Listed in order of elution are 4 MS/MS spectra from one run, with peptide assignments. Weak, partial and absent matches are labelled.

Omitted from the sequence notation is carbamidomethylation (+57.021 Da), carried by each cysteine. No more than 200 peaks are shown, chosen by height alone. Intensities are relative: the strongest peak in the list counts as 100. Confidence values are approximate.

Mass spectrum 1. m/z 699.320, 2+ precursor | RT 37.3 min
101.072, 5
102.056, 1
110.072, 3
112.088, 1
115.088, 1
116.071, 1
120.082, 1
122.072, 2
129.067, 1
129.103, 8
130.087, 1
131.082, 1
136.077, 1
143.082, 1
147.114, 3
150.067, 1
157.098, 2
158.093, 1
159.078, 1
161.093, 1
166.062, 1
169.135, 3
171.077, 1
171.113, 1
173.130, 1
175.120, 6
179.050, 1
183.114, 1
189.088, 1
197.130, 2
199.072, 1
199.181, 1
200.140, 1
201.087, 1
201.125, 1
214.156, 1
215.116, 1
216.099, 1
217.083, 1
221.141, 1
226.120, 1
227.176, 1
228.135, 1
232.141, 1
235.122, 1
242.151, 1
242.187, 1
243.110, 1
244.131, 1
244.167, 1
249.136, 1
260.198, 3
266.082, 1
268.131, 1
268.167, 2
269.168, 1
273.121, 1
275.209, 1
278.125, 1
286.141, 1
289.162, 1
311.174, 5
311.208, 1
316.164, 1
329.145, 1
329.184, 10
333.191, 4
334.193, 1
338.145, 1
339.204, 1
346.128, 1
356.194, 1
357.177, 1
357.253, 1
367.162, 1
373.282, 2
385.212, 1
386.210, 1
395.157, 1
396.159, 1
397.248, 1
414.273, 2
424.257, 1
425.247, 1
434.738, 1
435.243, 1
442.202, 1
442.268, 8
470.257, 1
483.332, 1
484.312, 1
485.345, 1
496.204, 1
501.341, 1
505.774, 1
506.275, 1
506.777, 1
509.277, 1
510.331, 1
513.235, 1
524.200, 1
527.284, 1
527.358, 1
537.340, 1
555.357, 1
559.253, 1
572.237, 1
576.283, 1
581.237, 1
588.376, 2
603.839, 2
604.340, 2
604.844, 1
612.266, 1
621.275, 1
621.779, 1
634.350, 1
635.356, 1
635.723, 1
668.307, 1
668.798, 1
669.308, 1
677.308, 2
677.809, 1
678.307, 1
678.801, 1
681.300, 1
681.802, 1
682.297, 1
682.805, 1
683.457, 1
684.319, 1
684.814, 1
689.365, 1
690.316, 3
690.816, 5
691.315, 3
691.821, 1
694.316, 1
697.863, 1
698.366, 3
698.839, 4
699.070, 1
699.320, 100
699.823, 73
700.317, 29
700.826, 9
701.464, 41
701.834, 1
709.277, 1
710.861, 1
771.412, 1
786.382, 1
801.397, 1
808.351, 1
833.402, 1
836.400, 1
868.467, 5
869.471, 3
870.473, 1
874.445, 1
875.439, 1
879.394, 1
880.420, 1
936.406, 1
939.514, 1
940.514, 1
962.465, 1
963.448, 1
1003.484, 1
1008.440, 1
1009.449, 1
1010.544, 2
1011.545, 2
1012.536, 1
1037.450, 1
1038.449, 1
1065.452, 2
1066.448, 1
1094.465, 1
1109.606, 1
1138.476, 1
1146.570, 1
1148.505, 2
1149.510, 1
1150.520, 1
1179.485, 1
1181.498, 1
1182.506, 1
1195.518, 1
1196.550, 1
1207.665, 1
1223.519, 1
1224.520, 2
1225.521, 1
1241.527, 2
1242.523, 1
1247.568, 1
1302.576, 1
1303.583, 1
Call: GVSEEANLNETGR with a sodium ion in place of a proton (+21.982 Da) (unlocalised)
Reliability: 90%
Also possible: none found
Protein match: ATP synthase subunit alpha (ATP1, A0A1D8PDC4)
Peak assignments: 102.056 imm(E), 112.088 imm(R-NH3), 129.103 a2, 157.098 b2, 158.093 y1-NH3, 175.120 y1, 215.116 y2-NH3, 226.120 b3-H2O, 232.141 y2, 244.131 b3, 316.164 y3-NH3, 333.191 y3, 334.193 y3 isotope, 357.177 int LNE, 367.162 a4, 395.157 b4, 396.159 b4 isotope, 496.204 a5, 524.200 b5, 559.253 y5-NH3, 576.283 y5, 612.266 y11-H2O 2+, 621.275 y11 2+, 621.779 y11 2+ isotope, 689.365 y6, 690.316 precursor-H2O 2+, 690.816 precursor-NH3 2+, 691.315 precursor-NH3 2+ isotope, 691.821 precursor-NH3 2+ 2nd isotope, 699.320 precursor 2+, 699.823 precursor 2+ isotope, 709.277 b7, 786.382 y7-NH3, 874.445 y8, 936.406 b9, 1003.484 y9, 1037.450 a10, 1038.449 a10 isotope, 1065.452 b10, 1066.448 b10 isotope, 1223.519 b12, 1224.520 y11-NH3, 1225.521 y11-NH3 isotope, 1241.527 y11, 1242.523 y11 isotope

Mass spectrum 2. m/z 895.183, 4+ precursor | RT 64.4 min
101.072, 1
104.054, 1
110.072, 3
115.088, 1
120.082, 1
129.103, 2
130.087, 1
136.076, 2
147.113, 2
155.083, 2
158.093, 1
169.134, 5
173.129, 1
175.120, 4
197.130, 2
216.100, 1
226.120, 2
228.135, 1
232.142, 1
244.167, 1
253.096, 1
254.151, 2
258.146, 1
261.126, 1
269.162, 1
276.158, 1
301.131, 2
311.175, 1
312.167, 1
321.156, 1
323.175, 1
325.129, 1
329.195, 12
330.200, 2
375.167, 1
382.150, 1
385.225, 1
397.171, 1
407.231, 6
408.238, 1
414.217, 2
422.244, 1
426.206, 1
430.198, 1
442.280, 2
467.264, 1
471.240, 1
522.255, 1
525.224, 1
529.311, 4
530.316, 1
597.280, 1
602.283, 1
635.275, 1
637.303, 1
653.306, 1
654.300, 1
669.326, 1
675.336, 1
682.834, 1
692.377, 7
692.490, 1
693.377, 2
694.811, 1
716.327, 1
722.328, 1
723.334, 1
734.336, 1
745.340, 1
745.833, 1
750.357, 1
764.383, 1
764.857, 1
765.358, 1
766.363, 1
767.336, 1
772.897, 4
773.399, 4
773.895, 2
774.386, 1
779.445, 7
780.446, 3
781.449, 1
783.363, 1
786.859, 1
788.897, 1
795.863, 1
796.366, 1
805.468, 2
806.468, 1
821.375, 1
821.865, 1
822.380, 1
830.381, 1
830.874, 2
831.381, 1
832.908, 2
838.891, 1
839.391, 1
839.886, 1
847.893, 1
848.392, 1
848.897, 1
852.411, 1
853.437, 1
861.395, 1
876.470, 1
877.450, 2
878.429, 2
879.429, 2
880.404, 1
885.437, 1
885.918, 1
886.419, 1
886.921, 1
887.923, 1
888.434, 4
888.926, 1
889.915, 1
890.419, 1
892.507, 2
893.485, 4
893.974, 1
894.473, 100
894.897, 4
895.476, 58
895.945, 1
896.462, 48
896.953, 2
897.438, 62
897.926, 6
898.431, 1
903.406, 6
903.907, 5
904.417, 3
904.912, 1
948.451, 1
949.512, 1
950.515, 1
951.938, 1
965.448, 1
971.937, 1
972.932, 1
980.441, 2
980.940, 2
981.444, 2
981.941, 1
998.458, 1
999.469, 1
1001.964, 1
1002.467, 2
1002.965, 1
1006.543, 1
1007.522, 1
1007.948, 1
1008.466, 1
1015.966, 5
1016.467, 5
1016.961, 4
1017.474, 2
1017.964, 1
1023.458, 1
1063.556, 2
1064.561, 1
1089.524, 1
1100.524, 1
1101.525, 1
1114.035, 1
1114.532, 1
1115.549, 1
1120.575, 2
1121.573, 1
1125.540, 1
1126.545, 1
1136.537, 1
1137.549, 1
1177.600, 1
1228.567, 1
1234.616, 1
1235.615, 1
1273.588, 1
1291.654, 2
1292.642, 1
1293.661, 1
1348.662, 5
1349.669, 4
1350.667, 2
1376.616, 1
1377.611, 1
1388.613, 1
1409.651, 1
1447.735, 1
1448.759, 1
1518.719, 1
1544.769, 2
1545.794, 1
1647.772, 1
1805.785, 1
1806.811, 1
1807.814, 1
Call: MQHQNQQQLHDTTSQPGAPVGGGGGGGGSIYSLPGR via the M+3 peak
Reliability: 99%
Also possible: none found
Modified residues: none
Calculated mass: 3573.6767 Da
Cleavages seen: 31 of 35
Protein match: ACB domain-containing protein (CAALFM_C302120WA, A0A1D8PJD5)
Order not shown by the fragments: M1-H3, N5-Q6
Peak assignments: 101.072 imm(Q), 104.054 imm(M), 110.072 imm(H), 136.076 imm(Y), 158.093 y1-NH3, 175.120 y1, 226.120 int PGA, 232.142 y2, 254.151 int PVG, 258.146 int GSI, 311.175 int PVGG, 312.167 y3-NH3, 323.175 int PGAP, 329.195 y3, 330.200 y3 isotope, 375.167 b6-H2O 2+, 397.171 b3, 422.244 int PGAPV, 442.280 y4, 525.224 b4, 529.311 y5, 530.316 y5 isotope, 637.303 b10 2+, 675.336 y6-NH3, 692.377 y6, 693.377 y6 isotope, 694.811 b11 2+, 745.340 b12 2+, 764.383 y18-NH3 2+, 767.336 b6, 772.897 y18 2+, 773.399 y18 2+ isotope, 773.895 y18 2+ 2nd isotope, 786.859 b13-H2O 2+, 795.863 b13 2+, 796.366 b13 2+ isotope, 805.468 y7, 806.468 y7 isotope, 830.381 b14-H2O 2+, 830.874 b14-NH3 2+, 831.381 b14-NH3 2+ isotope, 839.391 b14 2+, 839.886 b14 2+ isotope, 885.437 y21 2+, 889.915 precursor-H2O 4+, 892.507 y8, 903.406 b15 2+, 903.907 b15 2+ isotope, 949.512 y9, 950.515 y9 isotope, 951.938 b16 2+, 971.937 b17-NH3 2+, 980.441 b17 2+, 980.940 b17 2+ isotope, 981.444 b17 2+ 2nd isotope, 981.941 b17 2+ 3rd isotope, 1006.543 y10, 1015.966 b18 2+, 1016.467 b18 2+ isotope, 1016.961 b18 2+ 2nd isotope, 1023.458 b8, 1063.556 y11, 1064.561 y11 isotope, 1114.035 b20 2+, 1114.532 b20 2+ isotope, 1120.575 y12, 1121.573 y12 isotope, 1136.537 b9, 1137.549 b9 isotope, 1177.600 y13, 1234.616 y14, 1235.615 y14 isotope, 1273.588 b10, 1291.654 y15, 1348.662 y16, 1349.669 y16 isotope, 1350.667 y16 2nd isotope, 1376.616 b29-H2O 2+, 1388.613 b11, 1447.735 y17, 1544.769 y18, 1805.785 b15

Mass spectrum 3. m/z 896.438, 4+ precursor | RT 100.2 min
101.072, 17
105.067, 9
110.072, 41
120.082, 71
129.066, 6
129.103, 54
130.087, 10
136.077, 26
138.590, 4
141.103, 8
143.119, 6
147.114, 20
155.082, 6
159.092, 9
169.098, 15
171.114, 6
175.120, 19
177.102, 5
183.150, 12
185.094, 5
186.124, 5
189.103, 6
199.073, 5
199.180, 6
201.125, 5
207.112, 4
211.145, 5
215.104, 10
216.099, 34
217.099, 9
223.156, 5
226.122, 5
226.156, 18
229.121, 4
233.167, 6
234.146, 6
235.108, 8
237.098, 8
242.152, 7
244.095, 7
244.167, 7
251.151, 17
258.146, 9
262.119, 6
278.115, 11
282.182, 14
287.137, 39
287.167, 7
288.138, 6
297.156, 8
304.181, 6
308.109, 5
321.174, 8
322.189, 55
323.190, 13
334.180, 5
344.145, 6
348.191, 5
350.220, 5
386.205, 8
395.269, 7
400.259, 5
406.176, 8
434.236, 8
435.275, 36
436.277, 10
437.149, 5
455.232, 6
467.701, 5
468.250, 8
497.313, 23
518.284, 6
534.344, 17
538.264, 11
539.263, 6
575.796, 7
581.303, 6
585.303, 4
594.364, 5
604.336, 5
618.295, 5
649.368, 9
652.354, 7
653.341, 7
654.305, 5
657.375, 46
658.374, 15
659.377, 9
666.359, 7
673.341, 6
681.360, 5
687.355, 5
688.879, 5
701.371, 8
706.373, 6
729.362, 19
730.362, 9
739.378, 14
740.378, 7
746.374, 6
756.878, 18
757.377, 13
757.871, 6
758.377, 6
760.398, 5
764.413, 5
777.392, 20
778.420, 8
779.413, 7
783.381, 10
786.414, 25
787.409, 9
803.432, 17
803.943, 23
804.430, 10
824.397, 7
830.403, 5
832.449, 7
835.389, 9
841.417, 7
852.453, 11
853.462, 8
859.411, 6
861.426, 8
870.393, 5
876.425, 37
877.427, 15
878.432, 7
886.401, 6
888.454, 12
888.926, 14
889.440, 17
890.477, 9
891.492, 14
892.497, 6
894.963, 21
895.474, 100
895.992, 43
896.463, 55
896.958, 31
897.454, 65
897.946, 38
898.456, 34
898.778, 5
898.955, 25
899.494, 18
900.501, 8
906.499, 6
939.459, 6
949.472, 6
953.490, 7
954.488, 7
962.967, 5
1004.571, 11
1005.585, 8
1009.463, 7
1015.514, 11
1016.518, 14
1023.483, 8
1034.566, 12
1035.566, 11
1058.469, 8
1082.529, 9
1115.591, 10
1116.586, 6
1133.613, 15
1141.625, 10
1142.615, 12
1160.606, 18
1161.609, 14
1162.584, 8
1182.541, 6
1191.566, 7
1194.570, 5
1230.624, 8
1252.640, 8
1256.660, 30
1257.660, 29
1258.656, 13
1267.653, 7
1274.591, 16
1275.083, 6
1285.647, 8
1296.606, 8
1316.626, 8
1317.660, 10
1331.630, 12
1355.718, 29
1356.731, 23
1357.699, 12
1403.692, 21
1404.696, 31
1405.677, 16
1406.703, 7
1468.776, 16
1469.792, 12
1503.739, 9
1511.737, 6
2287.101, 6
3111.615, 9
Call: TGKPLPPSQQPAQATSPKPEDGSSN[+0.9840]GFFGGFFSSK via the M+1 peak
Reliability: 80%
Also possible: TGKPLPPSQQPAQ[+0.9840]ATSPKPEDGSSNGFFGGFFSSK via the M+1 peak 10%
Protein match: Vacuolar protein sorting-associated protein 1 (VPS1, A0A1D8PN45)
Peak assignments under the best match: 101.072 imm(Q), 120.082 imm(F), 129.103 y1-H2O, 130.087 y1-NH3, 147.114 y1, 234.146 y2, 287.167 b3, 321.174 y3, 468.250 y4, 497.313 b5, 594.364 b6, 701.371 b14 2+, 729.362 y7, 730.362 y7 isotope, 786.414 b16-H2O 2+, 859.411 y8-NH3, 876.425 y8, 877.427 y8 isotope, 878.432 y8 2nd isotope, 899.494 b18-NH3 2+, 906.499 b9, 1023.483 y9, 1034.566 b10, 1035.566 b10 isotope, 1274.591 y25 2+, 1275.083 y25 2+ isotope

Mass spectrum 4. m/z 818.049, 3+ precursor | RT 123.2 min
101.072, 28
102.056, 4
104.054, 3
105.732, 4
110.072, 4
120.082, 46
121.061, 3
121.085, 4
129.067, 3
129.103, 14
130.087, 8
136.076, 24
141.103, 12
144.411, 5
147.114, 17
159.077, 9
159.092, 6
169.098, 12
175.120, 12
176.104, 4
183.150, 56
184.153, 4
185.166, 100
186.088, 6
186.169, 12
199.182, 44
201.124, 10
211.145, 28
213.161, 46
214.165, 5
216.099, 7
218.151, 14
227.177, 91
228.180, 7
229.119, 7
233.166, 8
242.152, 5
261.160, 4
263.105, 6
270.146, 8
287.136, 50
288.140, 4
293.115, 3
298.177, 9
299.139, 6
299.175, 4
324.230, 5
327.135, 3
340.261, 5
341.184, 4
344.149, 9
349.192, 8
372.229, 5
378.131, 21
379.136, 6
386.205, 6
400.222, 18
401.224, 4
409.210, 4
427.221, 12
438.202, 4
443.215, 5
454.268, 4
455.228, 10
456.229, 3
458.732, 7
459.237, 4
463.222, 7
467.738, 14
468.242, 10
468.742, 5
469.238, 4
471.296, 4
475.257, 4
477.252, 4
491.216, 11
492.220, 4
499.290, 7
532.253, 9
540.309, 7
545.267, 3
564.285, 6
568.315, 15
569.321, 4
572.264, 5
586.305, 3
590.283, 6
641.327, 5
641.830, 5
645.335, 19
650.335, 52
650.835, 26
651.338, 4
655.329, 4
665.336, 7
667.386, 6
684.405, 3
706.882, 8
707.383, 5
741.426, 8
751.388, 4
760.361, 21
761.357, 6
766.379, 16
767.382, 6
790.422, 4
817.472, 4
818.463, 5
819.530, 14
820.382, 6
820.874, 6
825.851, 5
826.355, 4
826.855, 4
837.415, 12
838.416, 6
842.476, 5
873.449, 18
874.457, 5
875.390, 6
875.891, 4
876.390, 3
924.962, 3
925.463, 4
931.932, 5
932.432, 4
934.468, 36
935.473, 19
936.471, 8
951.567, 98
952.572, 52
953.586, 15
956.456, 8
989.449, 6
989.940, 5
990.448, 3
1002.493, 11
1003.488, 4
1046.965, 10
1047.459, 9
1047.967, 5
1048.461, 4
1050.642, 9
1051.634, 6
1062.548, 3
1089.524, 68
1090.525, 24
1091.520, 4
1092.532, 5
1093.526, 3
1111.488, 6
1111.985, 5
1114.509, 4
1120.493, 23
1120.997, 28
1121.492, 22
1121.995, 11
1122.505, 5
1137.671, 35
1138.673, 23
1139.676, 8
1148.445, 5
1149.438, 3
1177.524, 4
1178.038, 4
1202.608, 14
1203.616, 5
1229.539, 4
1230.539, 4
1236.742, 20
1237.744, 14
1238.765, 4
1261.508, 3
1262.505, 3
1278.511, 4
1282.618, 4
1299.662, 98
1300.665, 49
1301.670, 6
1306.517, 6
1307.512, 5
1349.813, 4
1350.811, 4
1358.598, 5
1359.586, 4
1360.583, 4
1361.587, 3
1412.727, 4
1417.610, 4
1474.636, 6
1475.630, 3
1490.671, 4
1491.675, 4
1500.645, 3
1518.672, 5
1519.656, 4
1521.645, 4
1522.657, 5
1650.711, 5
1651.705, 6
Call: VLFDDLVEYEDGTPATTSQMAK plus a sodium ion in place of a proton (+21.982 Da), site not determined
Reliability: 90%
Also possible: none found
Protein match: Cytochrome b-c1 complex catalytic subunit, mitochondrial (CYT1, A0A1D8PHA3)
Peak assignments: 101.072 imm(Q), 102.056 imm(E), 104.054 imm(M), 120.082 imm(F), 121.085 imm(F) isotope, 129.103 y1-H2O, 130.087 y1-NH3, 136.076 imm(Y), 147.114 y1, 185.166 a2, 186.169 a2 isotope, 201.124 y2-NH3, 213.161 b2, 214.165 b2 isotope, 218.151 y2, 270.146 int TPA, 344.149 int DDL, 349.192 y3, 378.131 int FDD, 379.136 int FDD isotope, 443.215 int DDLV, 458.732 y9-H2O 2+, 459.237 y4-H2O, 467.738 y9 2+, 468.242 y9 2+ isotope, 468.742 y9 2+ 2nd isotope, 475.257 b4, 477.252 y4, 491.216 int LFDD, 492.220 int LFDD isotope, 564.285 y5, 572.264 b5-H2O, 590.283 b5, 665.336 y6, 766.379 y7, 767.382 y7 isotope, 820.382 y8-NH3, 825.851 y15 2+, 826.355 y15 2+ isotope, 826.855 y15 2+ 2nd isotope, 837.415 y8, 838.416 y8 isotope, 875.390 y16 2+, 875.891 y16 2+ isotope, 876.390 y16 2+ 2nd isotope, 931.932 y17 2+, 932.432 y17 2+ isotope, 934.468 y9, 935.473 y9 isotope, 936.471 y9 2nd isotope, 989.449 y18 2+, 1046.965 y19 2+, 1047.459 y19 2+ isotope, 1047.967 y19 2+ 2nd isotope, 1048.461 y19 2+ 3rd isotope, 1092.532 y11, 1093.526 y11 isotope, 1111.488 y20-H2O 2+, 1111.985 y20-H2O 2+ isotope, 1120.493 y20 2+, 1120.997 y20 2+ isotope, 1121.492 y20 2+ 2nd isotope, 1121.995 y20 2+ 3rd isotope, 1229.539 y12, 1230.539 y12 isotope, 1358.598 y13, 1417.610 b12, 1490.671 a13, 1491.675 a13 isotope, 1500.645 b13-H2O, 1518.672 b13, 1521.645 y14, 1522.657 y14 isotope, 1650.711 y15, 1651.705 y15 isotope

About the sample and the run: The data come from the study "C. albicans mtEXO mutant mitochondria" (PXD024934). The sample was obtained from Candida albicans. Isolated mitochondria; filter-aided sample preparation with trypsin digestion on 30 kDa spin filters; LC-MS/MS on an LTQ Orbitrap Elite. Sample conditions: material: isolated mitochondria; extract: FASP trypsin digest. For digestion, trypsin was used. Run on LTQ Orbitrap Elite, fragmented with HCD.